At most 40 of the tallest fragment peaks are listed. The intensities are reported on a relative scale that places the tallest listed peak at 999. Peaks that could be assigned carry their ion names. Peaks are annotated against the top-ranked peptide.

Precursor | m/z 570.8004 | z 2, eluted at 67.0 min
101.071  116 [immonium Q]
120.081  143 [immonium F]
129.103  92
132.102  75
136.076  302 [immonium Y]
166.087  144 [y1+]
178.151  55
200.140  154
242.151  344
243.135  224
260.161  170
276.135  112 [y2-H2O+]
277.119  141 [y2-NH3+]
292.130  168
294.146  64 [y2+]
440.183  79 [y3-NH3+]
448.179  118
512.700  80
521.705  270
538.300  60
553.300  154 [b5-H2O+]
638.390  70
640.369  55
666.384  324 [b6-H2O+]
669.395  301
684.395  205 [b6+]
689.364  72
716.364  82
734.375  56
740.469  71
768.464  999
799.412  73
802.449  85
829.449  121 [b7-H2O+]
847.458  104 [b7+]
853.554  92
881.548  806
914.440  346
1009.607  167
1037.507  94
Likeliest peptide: EEKALIYQF
Match confidence: 0.90
Modified residues: none
Error: -0.0 ppm
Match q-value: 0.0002
Observed mass: 1139.586 Da
Residues whose order the peaks leave open: E1-I6

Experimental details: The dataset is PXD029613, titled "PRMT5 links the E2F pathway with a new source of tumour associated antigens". Material from Homo sapiens was analysed. Recorded for this sample: strain: HCT116; material: colon cancer cells. The peptides went into the measurement without being digested by a protease. Which instrument? Orbitrap Fusion Lumos.